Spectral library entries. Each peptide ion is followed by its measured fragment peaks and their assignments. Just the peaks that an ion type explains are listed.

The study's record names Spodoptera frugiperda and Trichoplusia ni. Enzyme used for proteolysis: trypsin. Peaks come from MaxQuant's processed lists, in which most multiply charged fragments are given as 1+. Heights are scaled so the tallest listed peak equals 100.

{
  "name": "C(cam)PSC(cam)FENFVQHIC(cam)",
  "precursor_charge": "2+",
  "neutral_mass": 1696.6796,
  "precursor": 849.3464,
  "peak_list": {"110.07": [100, "imm(H)"], "120.08": [42, "imm(F)"], "429.19": [39, "y3"], "345.12": [36, "b3"], "133.04": [30, "a1"], "292.13": [20, "y2"], "179.05": [18, "y1"], "258.09": [17, "b2"], "327.11": [13, "b3-H2O"], "540.23": [12, "y4-NH3"], "230.10": [11, "a2"], "557.25": [11, "y4"]}
}
Reliability: high

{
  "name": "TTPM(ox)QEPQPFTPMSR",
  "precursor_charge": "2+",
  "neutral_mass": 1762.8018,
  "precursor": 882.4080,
  "peak_list": {"1060.52": [100, "y9"], "835.41": [38, "y7"], "490.24": [28, "y4"], "502.20": [27, "int(PM(ox)QE)"], "245.10": [25, "int(PM(ox))"], "373.15": [15, "int(PM(ox)Q)"], "1317.63": [14, "y11"], "1189.57": [13, "y10"], "175.12": [8, "y1"], "591.29": [8, "y5"], "1561.71": [7, "y13"], "1497.72": [6, "y13-CH4SO"], "226.12": [6, "int(PQ)"], "474.20": [6, "int(TPM(ox)Q)"], "1043.50": [6, "y9-NH3"], "258.11": [4, "int(QE)"], "1300.60": [4, "y11-NH3"], "405.14": [4, "int(M(ox)QE)"], "727.31": [4, "int(PM(ox)QEPQ)"], "276.10": [4, "int(M(ox)Q)"], "963.47": [3, "y8"]}
}
Reliability: fairly high

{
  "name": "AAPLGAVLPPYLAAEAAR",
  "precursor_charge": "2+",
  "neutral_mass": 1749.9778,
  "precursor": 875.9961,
  "peak_list": {"1058.56": [100, "y10"], "1171.65": [26, "y11"], "339.20": [24, "int(APLG)"], "438.27": [14, "int(PLGAV)"], "1270.72": [12, "y12"], "1398.77": [12, "y14"], "268.17": [10, "int(PLG)"], "183.15": [10, "int(PL-CO)"], "481.27": [10, "b6"], "175.12": [9, "y1"], "580.35": [8, "b7"], "551.35": [8, "int(PLGAVL)"], "211.14": [7, "int(PL)"], "1041.54": [6, "y10-NH3"], "240.13": [5, "b3"], "961.51": [5, "y9"], "136.08": [5, "imm(Y)"], "1341.75": [5, "y13"], "453.29": [4, "a6"], "410.24": [4, "b5"], "317.19": [3, "y3"], "228.13": [3, "int(GAV)"], "382.24": [3, "a5"], "115.09": [2, "a2"], "693.43": [2, "b8"]}
}
Reliability: high

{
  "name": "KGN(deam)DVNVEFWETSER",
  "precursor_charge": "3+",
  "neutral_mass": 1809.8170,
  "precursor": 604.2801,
  "peak_list": {"120.08": [100, "imm(F)"], "159.09": [49, "imm(W)"], "175.12": [42, "y1"], "621.28": [40, "y5"], "201.12": [39, "int(VE-CO)"], "807.36": [36, "y6"], "492.24": [33, "y4"], "954.43": [31, "y7"], "629.29": [29, "b6"], "728.36": [20, "b7"], "857.40": [16, "b8"], "515.25": [12, "b5"], "416.18": [12, "b4"], "612.26": [11, "b6-NH3"], "229.12": [11, "int(VE)"], "391.19": [9, "y3"]}
}
Reliability: fairly high